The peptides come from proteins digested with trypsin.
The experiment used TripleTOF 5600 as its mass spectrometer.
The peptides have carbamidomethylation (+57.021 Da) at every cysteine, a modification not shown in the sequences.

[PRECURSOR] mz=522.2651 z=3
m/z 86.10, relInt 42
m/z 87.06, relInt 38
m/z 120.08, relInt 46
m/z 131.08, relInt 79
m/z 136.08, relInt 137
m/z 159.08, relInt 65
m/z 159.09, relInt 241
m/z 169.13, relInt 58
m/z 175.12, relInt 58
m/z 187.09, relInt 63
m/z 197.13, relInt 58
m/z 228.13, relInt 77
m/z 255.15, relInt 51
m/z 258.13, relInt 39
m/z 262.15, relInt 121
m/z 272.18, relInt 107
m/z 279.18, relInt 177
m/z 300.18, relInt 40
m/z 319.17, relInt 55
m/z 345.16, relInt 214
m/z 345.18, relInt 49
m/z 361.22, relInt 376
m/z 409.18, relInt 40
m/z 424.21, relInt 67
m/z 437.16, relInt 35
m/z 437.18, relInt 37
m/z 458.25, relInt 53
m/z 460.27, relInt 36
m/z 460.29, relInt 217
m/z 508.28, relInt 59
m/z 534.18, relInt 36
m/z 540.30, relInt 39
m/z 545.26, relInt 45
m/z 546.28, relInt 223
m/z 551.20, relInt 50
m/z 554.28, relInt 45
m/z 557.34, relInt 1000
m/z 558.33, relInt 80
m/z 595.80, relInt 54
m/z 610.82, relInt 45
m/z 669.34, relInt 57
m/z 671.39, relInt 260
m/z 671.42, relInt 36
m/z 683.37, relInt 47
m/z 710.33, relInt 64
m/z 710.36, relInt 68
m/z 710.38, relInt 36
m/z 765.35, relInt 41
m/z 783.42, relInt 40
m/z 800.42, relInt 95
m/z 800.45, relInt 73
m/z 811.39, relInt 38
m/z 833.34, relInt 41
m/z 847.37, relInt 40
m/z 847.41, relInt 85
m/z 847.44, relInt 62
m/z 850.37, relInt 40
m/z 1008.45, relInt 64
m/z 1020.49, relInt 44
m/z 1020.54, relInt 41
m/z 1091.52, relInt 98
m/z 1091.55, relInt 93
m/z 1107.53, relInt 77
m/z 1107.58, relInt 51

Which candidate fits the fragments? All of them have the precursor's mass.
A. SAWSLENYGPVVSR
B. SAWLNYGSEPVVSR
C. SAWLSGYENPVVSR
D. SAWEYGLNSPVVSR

The peptide is SAWLSGYENPVVSR (C).

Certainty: 99%
Fragment matches: 86.10 imm(L/I) | 87.06 imm(N) | 131.08 a2 | 136.08 imm(Y) | 159.08 b2 | 159.09 imm(W) | 175.12 y1 | 258.13 internal-AW | 262.15 y2 | 279.18 y5^2+ | 345.16 b3 | 361.22 y3 | 458.25 b4 | 460.29 y4 | 540.30 y5-NH3 | 545.26 y10-H2O^2+ | 554.28 y10^2+ | 557.34 y5 | 610.82 y11^2+ | 671.39 y6 | 765.35 b7 | 800.42 y7 | 1008.45 b9 | 1107.53 y10